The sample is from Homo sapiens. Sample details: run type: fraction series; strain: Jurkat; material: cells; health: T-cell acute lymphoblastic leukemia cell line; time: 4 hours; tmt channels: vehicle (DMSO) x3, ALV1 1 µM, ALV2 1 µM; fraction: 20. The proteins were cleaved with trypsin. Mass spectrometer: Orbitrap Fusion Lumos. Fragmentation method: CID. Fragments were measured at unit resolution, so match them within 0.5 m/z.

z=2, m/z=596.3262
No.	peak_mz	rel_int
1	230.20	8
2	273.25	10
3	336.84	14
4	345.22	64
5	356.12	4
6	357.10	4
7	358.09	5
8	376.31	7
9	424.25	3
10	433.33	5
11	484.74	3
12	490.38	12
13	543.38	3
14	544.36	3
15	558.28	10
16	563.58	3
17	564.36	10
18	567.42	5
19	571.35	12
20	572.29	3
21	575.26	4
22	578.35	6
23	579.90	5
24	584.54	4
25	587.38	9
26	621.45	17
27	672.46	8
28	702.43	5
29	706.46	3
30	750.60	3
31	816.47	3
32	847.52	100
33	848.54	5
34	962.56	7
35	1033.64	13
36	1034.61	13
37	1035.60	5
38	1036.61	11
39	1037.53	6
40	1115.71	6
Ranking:
- (tmt)-DPEMGGK(tmt), probability 99%
Calculated mass: 1190.6371 Da; Precursor error: +0.6 ppm; Explained intensity: 59%; Protein match: T-cell surface glycoprotein CD3 zeta chain (CD247, P20963); Location: 93-99; Protein's organism: Homo sapiens; Measured neutral mass: 1190.638 Da
Assigned peaks: 345.22 (b1+) | 376.31 (y1+) | 433.33 (y2+) | 490.38 (y3+) | 543.38 (a3+) | 571.35 (b3+) | 572.29 (b3+ iso1) | 587.38 (parent-H2O++) | 621.45 (y4+) | 702.43 (b4+) | 750.60 (y5+) | 816.47 (b6+) | 847.52 (y6+) | 848.54 (y6+ iso1)